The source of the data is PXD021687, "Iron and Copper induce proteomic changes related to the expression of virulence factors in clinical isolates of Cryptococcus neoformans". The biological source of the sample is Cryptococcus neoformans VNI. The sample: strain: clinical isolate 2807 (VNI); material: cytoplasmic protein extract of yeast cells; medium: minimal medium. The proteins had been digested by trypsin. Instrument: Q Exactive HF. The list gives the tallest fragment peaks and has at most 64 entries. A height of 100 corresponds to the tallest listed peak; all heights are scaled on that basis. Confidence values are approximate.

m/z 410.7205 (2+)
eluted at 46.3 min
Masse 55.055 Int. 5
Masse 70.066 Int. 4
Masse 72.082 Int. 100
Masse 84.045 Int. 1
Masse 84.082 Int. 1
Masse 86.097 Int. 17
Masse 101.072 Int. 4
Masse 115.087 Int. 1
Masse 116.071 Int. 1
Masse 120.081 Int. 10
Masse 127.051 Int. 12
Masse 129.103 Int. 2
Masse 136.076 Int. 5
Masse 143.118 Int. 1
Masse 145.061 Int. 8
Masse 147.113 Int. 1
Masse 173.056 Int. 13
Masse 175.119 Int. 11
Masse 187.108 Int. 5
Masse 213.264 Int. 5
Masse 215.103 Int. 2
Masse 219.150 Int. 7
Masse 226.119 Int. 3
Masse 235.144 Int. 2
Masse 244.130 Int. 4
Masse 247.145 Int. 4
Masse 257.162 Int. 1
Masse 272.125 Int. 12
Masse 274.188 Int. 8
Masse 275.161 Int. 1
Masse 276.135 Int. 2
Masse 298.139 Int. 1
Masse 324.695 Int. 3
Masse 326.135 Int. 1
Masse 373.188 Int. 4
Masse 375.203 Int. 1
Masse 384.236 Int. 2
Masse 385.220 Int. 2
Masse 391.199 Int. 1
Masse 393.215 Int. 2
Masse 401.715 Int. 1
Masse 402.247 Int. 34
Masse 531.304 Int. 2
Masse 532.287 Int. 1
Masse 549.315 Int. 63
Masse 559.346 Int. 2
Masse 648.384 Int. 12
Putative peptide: GDVFQVR
How sure: high, 99%
Formula: C36H57N11O11 | Mass error: +3.1 ppm | Explained intensity: 81% | Bond coverage: 5 of 6 | Protein's organism: Cryptococcus neoformans | Neutral mass: 819.426 Da | Order not fixed by the main ion series: G1-D2
Labelled peaks:
Imm-V	72.08
Imm-Q-NH3	84.05
Imm-Q	101.07
Imm-F	120.08
a2	145.06
b2	173.06
y1	175.12
internal DV-CO	187.11
internal DV	215.10
internal VF-CO	219.15
a3	244.13
internal VF	247.15
y2-NH3	257.16
b3	272.13
y2	274.19
y4 2+	275.16
internal FQ	276.14
y5 2+	324.70
internal VFQ	375.20
y3-H2O	384.24
y3-NH3	385.22
p-H2O 2+	401.72
y3	402.25
y4-H2O	531.30
y4-NH3	532.29
y4	549.32
y5	648.38